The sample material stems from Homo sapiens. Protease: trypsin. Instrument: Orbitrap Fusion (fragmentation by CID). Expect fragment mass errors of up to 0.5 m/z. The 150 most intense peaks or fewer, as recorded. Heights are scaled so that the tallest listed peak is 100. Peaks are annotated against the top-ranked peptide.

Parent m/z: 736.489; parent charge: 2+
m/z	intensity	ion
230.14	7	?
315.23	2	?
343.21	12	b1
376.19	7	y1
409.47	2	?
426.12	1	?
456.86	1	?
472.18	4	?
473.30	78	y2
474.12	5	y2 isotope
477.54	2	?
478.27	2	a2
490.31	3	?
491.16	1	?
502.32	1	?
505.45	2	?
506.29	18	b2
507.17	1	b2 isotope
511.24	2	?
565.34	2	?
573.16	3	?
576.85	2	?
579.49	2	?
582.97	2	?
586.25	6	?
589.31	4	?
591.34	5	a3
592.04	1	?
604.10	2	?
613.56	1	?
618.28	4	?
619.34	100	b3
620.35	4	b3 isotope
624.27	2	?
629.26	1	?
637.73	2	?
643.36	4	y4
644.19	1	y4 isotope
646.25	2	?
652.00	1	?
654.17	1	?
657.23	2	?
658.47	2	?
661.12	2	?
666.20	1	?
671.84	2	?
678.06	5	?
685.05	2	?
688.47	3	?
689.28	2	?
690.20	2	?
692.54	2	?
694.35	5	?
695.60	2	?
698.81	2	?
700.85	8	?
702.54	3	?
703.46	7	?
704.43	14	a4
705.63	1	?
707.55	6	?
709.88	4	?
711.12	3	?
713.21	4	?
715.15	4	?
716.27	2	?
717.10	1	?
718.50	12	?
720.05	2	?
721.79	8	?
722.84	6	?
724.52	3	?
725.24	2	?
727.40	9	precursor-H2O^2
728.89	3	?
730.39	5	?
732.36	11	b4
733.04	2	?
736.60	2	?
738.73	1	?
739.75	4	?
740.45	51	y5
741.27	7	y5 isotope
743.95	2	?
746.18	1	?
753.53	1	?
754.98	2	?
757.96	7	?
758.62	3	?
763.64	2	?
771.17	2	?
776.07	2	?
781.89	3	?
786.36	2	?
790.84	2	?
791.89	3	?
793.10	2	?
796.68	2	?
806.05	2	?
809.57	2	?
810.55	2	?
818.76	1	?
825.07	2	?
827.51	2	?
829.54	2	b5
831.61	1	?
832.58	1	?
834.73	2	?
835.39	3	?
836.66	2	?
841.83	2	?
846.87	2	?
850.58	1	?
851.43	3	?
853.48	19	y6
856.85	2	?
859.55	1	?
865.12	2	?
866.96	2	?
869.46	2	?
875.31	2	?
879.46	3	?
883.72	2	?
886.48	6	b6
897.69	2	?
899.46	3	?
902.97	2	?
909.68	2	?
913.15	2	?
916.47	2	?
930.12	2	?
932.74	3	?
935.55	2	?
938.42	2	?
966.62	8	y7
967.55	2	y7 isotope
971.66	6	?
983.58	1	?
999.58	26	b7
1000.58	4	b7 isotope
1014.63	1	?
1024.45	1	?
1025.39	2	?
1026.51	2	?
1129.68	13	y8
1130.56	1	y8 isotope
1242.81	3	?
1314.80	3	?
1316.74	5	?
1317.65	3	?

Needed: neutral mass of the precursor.
1470.963 Da = 2 × (m/z − 1.00728).

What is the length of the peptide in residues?
The peptide has 9 residues.

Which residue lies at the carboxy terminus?
Lysine, i.e. K.

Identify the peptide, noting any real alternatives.
1) [TMT6plex]-LYIIPGIPK[TMT6plex]	secure

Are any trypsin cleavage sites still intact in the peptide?
Missed cleavages: none.

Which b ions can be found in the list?
b1, b2, b3, b4, b5, b6 and b7.

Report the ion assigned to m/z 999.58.
You are looking at b7 at m/z 999.58, which corresponds to the first 7 residues (LYIIPGI), charge 1+.

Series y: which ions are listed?
y1, y2, y4, y5, y6, y7 and y8.